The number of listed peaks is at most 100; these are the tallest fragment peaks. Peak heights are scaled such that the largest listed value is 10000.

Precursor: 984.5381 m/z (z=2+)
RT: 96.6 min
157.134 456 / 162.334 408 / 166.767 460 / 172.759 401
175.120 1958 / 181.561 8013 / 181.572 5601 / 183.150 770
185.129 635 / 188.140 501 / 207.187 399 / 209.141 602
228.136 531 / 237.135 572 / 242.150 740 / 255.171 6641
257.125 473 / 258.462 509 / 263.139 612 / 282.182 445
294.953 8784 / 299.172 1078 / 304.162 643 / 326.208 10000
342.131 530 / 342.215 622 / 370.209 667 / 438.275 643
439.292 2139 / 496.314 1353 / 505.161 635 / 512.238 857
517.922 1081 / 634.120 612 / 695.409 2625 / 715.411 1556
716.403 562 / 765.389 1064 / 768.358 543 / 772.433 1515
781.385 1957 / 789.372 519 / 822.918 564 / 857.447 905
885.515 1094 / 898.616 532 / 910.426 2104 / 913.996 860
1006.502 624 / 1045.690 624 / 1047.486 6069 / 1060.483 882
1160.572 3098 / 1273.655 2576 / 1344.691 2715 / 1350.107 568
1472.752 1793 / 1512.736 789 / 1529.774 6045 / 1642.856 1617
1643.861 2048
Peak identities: 157.134 = internal-LA-CO; 175.120 = y1; 185.129 = internal-LA; 242.150 = internal-AIG; 255.171 = b2; 257.125 = internal-GQA; 299.172 = internal-IGQ; 304.162 = y2; 326.208 = b3; 370.209 = internal-AIGQ; 439.292 = b4; 496.314 = b5; 695.409 = b7; 765.389 = y13^2; 781.385 = y6; 857.447 = y15^2; 910.426 = y7; 913.996 = y16^2; 1047.486 = y8; 1160.572 = y9; 1273.655 = y10; 1344.691 = y11; 1472.752 = y12; 1512.736 = y13-NH3; 1529.774 = y13; 1642.856 = y14; 1643.861 = y14+i
Assignment: (+42.01)-VLAIGQALIHENYTVER (prob. 0.90)
Modifications: acetylation on the N-terminus
Molecular formula: C88H142N24O27
Share of listed intensity explained: 59%
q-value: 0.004
Protein's organism: Saccharomyces cerevisiae
Order not shown by the fragments: N12-V15

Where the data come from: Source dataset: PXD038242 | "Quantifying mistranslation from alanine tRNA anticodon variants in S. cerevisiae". In terms of species, the sample is from Saccharomyces cerevisiae. Experimental condition: material: cells; medium: medium lacking leucine and uracil. Proteins were subjected to digestion with trypsin. Spectra were recorded on Orbitrap Eclipse using HCD fragmentation.